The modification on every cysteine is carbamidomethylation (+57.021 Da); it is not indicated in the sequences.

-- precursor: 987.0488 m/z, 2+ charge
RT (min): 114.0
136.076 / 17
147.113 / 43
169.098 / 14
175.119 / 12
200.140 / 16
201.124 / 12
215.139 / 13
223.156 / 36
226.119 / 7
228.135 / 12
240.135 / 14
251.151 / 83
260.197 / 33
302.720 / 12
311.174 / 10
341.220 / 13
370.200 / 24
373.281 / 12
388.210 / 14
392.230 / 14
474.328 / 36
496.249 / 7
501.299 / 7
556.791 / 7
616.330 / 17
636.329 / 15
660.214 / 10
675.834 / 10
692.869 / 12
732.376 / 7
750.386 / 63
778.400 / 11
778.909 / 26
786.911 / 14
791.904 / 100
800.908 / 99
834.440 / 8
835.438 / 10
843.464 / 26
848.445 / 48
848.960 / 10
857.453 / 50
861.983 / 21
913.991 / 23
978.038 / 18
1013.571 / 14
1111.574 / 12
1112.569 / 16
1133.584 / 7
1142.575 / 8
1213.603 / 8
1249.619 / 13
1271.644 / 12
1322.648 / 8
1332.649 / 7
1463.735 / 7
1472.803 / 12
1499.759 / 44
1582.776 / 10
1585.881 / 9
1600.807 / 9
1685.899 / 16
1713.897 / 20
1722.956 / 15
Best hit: HLHLAIRGDEELDTLIK
Confidence: 0.99
Alternative assignments: none
Molecular formula: C87H145N25O27 | Precursor error: +4.5 ppm | Share of listed intensity explained: 69% | Bonds covered: 10 of 16 | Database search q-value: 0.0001 | Source protein: Histone H2A.V (htz-1, Q27511) | Location: 88-104 | Species: Caenorhabditis elegans | Neutral mass: 1972.083 Da | Order taken from the database: H1-L2, A5-D9
Peak labels: y1+ = 147.113, TL internal = 215.139, a2+ = 223.156, b2+ = 251.151, y2+ = 260.197, b3-H2O+ = 370.200, y3+ = 373.281, b3+ = 388.210, y4+ = 474.328, b4+ = 501.299, b11++ = 636.329, b12++ = 692.869, b13++ = 750.386, b14-H2O++ = 791.904, b14++ = 800.908, b15-H2O++ = 848.445, b15++ = 857.453, y15++ = 861.983, b16++ = 913.991, parent-H2O++ = 978.038, b9+ = 1013.571, b11+ = 1271.644, y13+ = 1472.803, b13+ = 1499.759, y14+ = 1585.881, b14+ = 1600.807, a15+ = 1685.899, b15+ = 1713.897, y15+ = 1722.956

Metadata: The study's record names Caenorhabditis elegans and Homo sapiens. The protease used was trypsin. Fragmentation was carried out by HCD, with Q Exactive HF as the instrument.